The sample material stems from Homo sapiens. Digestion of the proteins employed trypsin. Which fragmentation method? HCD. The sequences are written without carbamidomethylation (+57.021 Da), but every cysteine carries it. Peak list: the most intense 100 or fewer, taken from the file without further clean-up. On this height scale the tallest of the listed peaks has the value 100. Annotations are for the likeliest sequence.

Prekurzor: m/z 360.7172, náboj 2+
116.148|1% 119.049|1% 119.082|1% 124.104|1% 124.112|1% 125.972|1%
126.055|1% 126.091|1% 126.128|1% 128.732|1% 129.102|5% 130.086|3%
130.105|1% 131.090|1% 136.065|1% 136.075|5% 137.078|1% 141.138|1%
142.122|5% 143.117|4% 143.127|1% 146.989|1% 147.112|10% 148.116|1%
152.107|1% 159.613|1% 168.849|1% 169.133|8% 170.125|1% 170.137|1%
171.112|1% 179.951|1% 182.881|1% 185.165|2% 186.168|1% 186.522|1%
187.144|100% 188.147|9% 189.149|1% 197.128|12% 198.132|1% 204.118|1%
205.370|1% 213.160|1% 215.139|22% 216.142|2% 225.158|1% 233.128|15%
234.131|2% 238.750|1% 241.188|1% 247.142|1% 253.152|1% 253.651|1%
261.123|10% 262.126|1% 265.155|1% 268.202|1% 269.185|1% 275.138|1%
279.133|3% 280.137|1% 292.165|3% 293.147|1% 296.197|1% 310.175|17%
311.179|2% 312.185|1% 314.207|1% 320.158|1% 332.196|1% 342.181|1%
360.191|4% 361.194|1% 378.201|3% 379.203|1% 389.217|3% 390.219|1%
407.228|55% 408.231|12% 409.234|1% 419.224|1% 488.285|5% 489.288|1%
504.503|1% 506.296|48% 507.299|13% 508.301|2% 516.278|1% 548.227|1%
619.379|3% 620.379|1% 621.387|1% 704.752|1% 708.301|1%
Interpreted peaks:
147.112: y1
310.175: y2
407.228: y3
506.296: y4
253.651: y4^2
619.379: y5
215.139: b2
314.207: b3
129.102: y1-18
130.086: y1-17
292.165: y2-18
293.147: y2-17
389.217: y3-18
488.285: y4-18
197.128: b2-18
296.197: b3-18
187.144: a2
185.165: int(IV-28)
213.160: int(IV)
233.128: int(PY-28)
261.123: int(PY)
360.191: int(VPY)
136.075: imm Y
130.105: y1-18 isotope
131.090: y1-17 isotope
137.078: imm Y isotope
148.116: y1 isotope
186.168: int(IV-28) isotope
188.147: a2 isotope
189.149: a2 2nd isotope
198.132: b2-18 isotope
216.142: b2 isotope
234.131: int(PY-28) isotope
262.126: int(PY) isotope
311.179: y2 isotope
312.185: y2 2nd isotope
361.194: int(VPY) isotope
390.219: y3-18 isotope
408.231: y3 isotope
409.234: y3 2nd isotope
489.288: y4-18 isotope
507.299: y4 isotope
508.301: y4 2nd isotope
620.379: y5 isotope
621.387: y5 2nd isotope
Rank 1: TIVPYK
Confidence: 0.99
Modified residues: none; Chemical formula: C35H57N7O9; Residues whose order the peaks leave open: none